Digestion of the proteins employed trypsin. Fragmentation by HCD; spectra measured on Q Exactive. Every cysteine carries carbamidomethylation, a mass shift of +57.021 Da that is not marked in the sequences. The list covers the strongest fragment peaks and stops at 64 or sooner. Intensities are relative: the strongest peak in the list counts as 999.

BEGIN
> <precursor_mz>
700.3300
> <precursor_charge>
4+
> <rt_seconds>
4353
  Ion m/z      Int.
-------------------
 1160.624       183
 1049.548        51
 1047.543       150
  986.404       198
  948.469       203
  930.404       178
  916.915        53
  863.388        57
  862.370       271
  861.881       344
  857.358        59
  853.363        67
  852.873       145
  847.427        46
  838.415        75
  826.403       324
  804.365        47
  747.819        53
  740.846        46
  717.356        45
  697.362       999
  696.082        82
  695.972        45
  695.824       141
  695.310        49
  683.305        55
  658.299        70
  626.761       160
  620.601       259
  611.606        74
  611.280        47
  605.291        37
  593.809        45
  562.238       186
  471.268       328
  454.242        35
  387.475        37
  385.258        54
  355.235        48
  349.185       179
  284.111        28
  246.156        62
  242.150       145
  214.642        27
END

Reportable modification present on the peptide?
No.

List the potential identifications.
ETPREDEEHELELDHLEPEPQAR, 0.99

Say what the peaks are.
y2 246.156 | y6 2+ 349.185 | y4-NH3 454.242 | y4 471.268 | b9 2+ 562.238 | b15 3+ 620.601 | b10 2+ 626.761 | b16 3+ 658.299 | b11 2+ 683.305 | p-H2O 4+ 695.824 | y6 697.362 | y12 2+ 717.356 | b12 2+ 747.819 | b13 2+ 804.365 | y7 826.403 | y14 2+ 838.415 | b14-H2O 2+ 852.873 | b14-NH3 2+ 853.363 | b7 857.358 | b14 2+ 861.881 | b15 2+ 930.404 | b8 986.404

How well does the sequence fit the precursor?
Since the calculated m/z is 700.3271, the error works out to +4.2 ppm.